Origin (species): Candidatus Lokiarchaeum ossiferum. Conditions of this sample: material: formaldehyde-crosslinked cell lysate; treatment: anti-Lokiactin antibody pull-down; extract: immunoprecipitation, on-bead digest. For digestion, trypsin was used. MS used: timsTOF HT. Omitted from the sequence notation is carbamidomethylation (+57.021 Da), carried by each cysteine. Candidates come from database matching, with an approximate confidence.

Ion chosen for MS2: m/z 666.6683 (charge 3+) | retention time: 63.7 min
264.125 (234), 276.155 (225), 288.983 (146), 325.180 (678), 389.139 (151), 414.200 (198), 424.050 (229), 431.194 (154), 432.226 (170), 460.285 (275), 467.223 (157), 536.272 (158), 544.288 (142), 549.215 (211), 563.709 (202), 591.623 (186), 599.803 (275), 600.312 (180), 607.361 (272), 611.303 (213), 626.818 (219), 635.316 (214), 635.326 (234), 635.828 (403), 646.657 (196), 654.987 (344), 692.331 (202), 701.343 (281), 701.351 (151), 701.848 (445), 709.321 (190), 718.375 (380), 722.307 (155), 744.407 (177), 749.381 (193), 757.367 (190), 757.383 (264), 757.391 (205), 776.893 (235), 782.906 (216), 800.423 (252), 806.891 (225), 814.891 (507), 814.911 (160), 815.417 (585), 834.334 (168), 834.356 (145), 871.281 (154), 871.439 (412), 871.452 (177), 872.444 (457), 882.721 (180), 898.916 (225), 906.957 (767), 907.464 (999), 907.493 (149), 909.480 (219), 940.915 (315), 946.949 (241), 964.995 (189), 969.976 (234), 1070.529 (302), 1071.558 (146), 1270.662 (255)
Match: ANAIDLMAQYYHFALTR
Reliability: 99%
Modifications: none; Mass error: +0.1 ppm; Bonds covered: 11 of 16; From protein: Uncharacterized protein (NEF87_002841, A0ABY6HSR5); Observed mass: 1996.983 Da; Order not shown by the fragments: A1-N2, L6-M7, A14-R17
Assignments: internal NAID 414.200; internal DLMA 431.194; y4 460.285; b5-H2O 467.223; y9++ 599.803; y5 607.361; y10-NH3++ 626.818; y10++ 635.326; y11-NH3++ 692.331; y6 744.407; y12++ 757.383; y13++ 814.891; y14++ 871.439; y15++ 906.957; y15++ isotope 907.464; y7 907.493; y8 1070.529